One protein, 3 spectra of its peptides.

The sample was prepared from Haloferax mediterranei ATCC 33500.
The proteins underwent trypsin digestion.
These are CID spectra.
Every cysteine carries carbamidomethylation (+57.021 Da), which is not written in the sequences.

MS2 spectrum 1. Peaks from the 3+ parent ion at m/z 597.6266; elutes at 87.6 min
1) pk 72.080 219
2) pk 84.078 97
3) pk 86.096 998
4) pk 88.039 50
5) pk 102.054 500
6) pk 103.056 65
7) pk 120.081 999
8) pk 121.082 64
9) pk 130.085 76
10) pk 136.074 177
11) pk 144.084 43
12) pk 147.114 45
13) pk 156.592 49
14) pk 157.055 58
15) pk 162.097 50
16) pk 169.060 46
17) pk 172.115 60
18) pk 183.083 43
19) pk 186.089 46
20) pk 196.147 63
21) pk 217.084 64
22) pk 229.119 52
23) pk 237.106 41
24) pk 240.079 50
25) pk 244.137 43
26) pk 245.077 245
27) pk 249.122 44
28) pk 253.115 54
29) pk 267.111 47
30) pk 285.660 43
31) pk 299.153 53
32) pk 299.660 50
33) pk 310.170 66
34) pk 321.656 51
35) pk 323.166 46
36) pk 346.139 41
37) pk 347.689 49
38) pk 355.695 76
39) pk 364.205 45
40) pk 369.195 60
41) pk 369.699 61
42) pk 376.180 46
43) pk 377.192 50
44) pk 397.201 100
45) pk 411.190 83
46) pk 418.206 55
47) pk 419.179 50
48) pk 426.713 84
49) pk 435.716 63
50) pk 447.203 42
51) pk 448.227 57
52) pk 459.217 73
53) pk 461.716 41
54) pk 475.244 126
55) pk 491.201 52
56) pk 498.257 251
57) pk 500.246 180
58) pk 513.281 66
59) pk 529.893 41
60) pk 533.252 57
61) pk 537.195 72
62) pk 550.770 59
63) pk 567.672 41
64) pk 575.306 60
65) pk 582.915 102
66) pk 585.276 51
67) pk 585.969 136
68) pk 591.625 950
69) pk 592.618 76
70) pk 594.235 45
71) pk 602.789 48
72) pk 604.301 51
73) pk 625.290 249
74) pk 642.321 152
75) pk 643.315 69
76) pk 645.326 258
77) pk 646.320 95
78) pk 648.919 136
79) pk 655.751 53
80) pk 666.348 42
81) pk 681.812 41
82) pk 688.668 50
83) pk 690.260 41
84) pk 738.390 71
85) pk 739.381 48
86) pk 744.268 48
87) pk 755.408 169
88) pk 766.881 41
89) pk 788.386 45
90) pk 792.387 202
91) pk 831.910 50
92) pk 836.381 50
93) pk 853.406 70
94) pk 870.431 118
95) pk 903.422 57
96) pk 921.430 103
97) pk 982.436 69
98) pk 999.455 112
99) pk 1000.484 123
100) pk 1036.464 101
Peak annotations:
- y1+ +K, 147.114
- y2+ +Y, 310.170
- y4+ +ST, 498.257
- y5+ +F, 645.326
- y5++, 323.166
- y6+ +F, 792.387
- y7+ +E, 921.430
- y8+ +D, 1036.464
- y13++, 831.910
- b4+, 513.281
- b5+ +E, 642.321
- b6+ +I, 755.408
- b7+ +D, 870.431
- b7++, 435.716
- b8+ +E, 999.455
- b8++, 500.246
- y1-NH3+, 130.085
- y7-H2O+, 903.422
- b5-NH3+, 625.290
- b6-NH3+, 738.390
- b6-H2O++, 369.195
- b6-NH3++, 369.699
- b7-NH3+, 853.406
- b7-H2O++, 426.713
- b8-NH3+, 982.436
- b11-H2O++, 681.812
- precursor-H2O+++, 591.625
- int(DE-CO), 217.084
- int(ID), 229.119
- int(DE), 245.077
- immonium L/I, 86.096
- immonium D, 88.039
- immonium E, 102.054
- immonium F, 120.081
- immonium Y, 136.074
- immonium E 13C, 103.056
- immonium F 13C, 121.082
Best hit: QLRDEIDEFFSTYK
P(correct): 99%

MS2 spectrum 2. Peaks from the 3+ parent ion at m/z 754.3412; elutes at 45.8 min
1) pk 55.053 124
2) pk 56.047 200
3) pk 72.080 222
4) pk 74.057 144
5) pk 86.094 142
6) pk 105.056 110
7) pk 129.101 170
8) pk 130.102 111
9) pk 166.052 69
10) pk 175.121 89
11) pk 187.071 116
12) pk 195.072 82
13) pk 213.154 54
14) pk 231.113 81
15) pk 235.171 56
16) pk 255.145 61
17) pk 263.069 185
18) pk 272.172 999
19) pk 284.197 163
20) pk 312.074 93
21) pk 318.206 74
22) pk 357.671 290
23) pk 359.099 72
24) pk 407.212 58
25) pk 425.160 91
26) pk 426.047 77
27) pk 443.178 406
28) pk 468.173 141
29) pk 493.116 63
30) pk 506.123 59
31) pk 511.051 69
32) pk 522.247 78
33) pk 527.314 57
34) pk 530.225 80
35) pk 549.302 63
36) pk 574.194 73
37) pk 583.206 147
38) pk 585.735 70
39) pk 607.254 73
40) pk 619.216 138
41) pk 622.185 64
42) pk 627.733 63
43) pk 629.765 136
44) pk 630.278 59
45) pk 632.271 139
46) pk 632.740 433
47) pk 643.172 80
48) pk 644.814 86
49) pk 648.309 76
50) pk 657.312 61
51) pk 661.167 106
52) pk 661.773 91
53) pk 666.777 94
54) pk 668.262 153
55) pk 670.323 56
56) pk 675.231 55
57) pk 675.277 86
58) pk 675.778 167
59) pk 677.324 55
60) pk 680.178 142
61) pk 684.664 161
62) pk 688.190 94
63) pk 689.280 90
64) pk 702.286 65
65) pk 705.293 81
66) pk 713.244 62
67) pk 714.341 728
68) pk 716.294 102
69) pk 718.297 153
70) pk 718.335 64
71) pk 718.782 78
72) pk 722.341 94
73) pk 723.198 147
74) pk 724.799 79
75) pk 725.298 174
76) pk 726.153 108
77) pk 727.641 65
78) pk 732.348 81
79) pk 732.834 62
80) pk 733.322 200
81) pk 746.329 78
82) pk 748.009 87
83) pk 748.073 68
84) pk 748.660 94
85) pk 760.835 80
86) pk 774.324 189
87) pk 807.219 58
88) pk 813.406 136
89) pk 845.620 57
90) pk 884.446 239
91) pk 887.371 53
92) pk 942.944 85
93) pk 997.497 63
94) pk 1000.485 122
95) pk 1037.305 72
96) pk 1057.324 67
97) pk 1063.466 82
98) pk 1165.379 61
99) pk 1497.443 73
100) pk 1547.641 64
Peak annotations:
- y1+ +R, 175.121
- y2+ +P, 272.172
- y6+, 714.341
- y6++, 357.671
- y7+ +V, 813.406
- y7++, 407.212
- y8+ +A, 884.446
- b2+ +M[+15.9949]D, 263.069
- b4+ +DD, 493.116
- b9+, 1037.305
- b10+ +K, 1165.379
- b10++, 583.206
- b11++ +V, 632.740
- b12++ +I, 689.280
- b13++ +A, 724.799
- b14+ +V, 1547.641
- b14++, 774.324
- y2-NH3+, 255.145
- b6-H2O+, 661.167
- b10-H2O++, 574.194
- b13-NH3++, 716.294
- precursor-NH3+++, 748.660
- int(VIA), 284.197
- int(PTED), 443.178
- immonium V, 72.080
- immonium L/I, 86.094
Best hit: M[+15.9949]DDDGEQDDKVIAVPTEDPR
P(correct): 99%

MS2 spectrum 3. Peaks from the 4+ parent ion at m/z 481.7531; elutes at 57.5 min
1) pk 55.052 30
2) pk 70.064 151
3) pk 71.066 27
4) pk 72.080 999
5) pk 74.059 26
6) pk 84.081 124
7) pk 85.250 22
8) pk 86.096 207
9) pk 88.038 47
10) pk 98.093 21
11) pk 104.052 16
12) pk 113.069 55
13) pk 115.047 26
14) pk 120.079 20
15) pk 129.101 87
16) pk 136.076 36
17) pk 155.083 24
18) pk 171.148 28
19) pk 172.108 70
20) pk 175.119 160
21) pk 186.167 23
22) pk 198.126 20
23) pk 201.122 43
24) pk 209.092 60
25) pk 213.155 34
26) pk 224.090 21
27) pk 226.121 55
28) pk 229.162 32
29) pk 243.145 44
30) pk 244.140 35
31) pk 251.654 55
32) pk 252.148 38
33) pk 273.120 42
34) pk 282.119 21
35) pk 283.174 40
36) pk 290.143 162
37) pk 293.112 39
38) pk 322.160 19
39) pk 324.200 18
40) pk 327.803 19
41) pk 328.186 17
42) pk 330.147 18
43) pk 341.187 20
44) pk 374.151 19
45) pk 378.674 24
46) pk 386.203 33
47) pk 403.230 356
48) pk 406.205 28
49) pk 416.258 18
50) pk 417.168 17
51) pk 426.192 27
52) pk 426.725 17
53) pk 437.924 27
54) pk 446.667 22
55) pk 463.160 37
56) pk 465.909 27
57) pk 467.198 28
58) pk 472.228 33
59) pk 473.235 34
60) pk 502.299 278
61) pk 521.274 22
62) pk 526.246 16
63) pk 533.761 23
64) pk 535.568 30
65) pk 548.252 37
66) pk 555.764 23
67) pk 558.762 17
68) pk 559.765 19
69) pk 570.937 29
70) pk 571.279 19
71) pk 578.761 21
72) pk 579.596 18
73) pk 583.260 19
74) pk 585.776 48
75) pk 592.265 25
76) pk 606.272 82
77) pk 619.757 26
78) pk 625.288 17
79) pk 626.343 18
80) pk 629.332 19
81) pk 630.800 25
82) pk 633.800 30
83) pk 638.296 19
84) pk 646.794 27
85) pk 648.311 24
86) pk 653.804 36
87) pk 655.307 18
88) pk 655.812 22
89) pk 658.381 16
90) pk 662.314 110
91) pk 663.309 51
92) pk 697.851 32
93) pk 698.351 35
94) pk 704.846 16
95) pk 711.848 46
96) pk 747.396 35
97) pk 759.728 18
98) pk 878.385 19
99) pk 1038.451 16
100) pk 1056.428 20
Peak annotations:
- y1+ +R, 175.119
- y2+ +D, 290.143
- y3+ +L, 403.230
- y4+ +V, 502.299
- y4++, 251.654
- y6+ +GV, 658.381
- b2+ +NK, 243.145
- b3+ +Y, 406.205
- b10++, 633.800
- b11++ +G, 662.314
- b12++ +V, 711.848
- y2-NH3+, 273.120
- y3-NH3+, 386.203
- b2-NH3+, 226.121
- b2-H2O++, 113.069
- b8-H2O+, 1038.451
- b10-NH3++, 625.288
- b11-NH3++, 653.804
- int(PG), 155.083
- int(YE), 293.112
- int(VLD), 328.186
- immonium P, 70.064
- immonium V, 72.080
- immonium K-NH3, 84.081
- immonium L/I, 86.096
- immonium D, 88.038
- immonium Y, 136.076
- immonium P 13C, 71.066
Best hit: NKYEYDKDIPGVVLDR
P(correct): 99%

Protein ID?
Inorganic pyrophosphatase (ppa, I3R2F0).

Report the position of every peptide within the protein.
NKYEYDKDIPGVVLDR (30-45), MDDDGEQDDKVIAVPTEDPR (97-116), QLRDEIDEFFSTYK (129-142).

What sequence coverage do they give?
Covered: 50 of 177 residues = 28%.